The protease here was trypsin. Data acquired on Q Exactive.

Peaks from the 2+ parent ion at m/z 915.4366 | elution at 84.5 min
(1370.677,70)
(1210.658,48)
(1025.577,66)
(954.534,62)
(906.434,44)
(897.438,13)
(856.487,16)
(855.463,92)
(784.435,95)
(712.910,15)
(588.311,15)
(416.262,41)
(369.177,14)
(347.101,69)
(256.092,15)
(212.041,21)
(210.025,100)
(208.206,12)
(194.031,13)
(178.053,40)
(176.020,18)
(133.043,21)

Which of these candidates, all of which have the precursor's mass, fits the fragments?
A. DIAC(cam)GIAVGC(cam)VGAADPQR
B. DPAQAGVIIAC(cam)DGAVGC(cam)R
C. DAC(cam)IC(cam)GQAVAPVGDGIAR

C = DAC(cam)IC(cam)GQAVAPVGDGIAR. How many b and y ions match? 1 for A, 0 for B and 9 for C.

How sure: 99%
Ion assignments: {"133.04": "immonium C(cam)", "347.10": "b(3)", "369.18": "internal PVGD", "416.26": "y(4)", "588.31": "y(6)", "784.44": "y(8)", "855.46": "y(9)", "906.43": "prec-H2O++", "954.53": "y(10)", "1025.58": "y(11)", "1210.66": "y(13)", "1370.68": "y(14)"}